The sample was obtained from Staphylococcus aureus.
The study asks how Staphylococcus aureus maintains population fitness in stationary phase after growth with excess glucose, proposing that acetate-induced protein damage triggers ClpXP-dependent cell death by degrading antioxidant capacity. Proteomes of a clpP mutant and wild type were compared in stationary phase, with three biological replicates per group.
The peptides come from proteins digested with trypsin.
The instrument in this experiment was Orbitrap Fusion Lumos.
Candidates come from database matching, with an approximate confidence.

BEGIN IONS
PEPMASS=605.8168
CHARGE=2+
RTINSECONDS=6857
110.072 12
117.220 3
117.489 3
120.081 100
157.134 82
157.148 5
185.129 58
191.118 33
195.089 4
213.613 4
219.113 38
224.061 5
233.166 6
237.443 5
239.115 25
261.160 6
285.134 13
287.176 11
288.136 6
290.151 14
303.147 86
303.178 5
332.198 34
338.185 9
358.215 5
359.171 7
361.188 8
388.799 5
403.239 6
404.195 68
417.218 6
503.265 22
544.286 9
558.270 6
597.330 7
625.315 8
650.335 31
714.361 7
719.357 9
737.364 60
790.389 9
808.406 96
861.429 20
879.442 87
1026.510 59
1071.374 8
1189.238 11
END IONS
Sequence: ALFAASFVTHF
Assignment confidence: 0.99
Could also be: none
Mods: none | Formula: C60H83N13O14 | Calculated monoisotopic mass: 1209.6182 Da | Mass error: +0.7 ppm | Bond coverage: 8 of 10 | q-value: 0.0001 | Observed mass: 1209.619 Da | Peptide ends: one end was not made by the enzyme | Residues the ladder does not order: A1-L2, H10-F11
Peak labels:
mz,ion
110.072,Imm-H
120.081,Imm-F
157.134,a2
185.129,b2
191.118,int. FA-CO
219.113,int. FA
233.166,int. LF-CO
239.115,int. TH
261.160,int. LF
285.134,y2-H2O
290.151,int. FAA
303.147,y2
332.198,b3
338.185,int. VTH
403.239,b4
404.195,y3
503.265,y4
650.335,y5
719.357,y6-H2O
737.364,y6
790.389,y7-H2O
808.406,y7
861.429,y8-H2O
879.442,y8
1026.510,y9